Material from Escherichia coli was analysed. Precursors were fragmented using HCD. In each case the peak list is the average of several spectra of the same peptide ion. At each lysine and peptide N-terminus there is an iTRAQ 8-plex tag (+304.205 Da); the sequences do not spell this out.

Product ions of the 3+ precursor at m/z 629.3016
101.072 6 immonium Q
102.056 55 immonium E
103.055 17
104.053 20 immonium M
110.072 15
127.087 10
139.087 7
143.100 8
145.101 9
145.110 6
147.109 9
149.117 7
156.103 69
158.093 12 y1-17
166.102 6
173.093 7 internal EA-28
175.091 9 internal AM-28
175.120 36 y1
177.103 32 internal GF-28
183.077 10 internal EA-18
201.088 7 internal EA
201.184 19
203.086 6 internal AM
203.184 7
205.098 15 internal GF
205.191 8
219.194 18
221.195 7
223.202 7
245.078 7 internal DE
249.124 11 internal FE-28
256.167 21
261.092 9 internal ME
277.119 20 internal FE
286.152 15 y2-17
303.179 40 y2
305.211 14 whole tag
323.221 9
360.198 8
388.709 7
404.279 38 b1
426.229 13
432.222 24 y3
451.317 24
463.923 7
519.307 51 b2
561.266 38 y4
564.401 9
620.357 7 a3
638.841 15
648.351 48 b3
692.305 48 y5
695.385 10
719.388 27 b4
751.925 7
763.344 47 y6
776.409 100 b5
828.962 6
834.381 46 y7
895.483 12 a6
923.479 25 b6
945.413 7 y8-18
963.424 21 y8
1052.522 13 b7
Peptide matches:
- VDEAGFEAAMEEQR - near certain
Molecular formula: C72[13C]7H124N21[15N]O29S; Calculated monoisotopic mass: 1884.8830 Da; Explained intensity: 71%; Backbone bonds with an ion: 13 of 13; Organism: Escherichia coli; Stretches of unproven order: none